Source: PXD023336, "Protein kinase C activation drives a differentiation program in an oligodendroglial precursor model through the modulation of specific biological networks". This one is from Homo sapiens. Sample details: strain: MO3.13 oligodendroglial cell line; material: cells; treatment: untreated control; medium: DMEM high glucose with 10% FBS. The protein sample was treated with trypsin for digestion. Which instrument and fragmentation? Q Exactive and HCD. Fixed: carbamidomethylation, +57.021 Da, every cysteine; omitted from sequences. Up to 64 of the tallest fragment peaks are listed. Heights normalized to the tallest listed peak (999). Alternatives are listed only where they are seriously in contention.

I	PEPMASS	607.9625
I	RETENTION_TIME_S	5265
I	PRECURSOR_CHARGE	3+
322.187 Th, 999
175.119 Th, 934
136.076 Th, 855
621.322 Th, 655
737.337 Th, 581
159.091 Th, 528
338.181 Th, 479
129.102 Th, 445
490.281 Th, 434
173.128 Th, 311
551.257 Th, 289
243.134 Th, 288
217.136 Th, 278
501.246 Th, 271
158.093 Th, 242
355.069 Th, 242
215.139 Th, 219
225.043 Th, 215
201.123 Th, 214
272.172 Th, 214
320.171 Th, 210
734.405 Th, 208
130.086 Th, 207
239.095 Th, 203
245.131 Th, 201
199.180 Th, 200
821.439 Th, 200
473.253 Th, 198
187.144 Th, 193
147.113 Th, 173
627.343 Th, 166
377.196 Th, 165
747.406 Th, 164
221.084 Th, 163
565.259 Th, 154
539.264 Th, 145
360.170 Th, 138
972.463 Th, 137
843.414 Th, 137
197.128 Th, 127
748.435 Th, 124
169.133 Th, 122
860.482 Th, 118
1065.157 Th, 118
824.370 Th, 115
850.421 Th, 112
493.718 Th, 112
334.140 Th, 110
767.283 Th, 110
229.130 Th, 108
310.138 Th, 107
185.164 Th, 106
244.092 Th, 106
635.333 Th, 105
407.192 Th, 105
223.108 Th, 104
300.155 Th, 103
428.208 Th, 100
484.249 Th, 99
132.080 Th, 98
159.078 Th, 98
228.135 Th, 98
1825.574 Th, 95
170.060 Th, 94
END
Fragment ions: 175.12 is y1 +R, 322.19 is y2 +F, 551.26 is y4 +ND, 737.34 is y5 +W, 850.42 is y6 +I, 627.34 is b6, 843.41 is b8 +SE, 972.46 is b9 +E, 158.09 is y1-NH3, 360.17 is y5-H2O 2+, 300.16 is int(ALD), 159.09 is imm(W)
Rank 1: KALDQASEEIWNDFR, very strong
Elemental formula: C80H120N22O27 | Share of listed intensity explained: 30%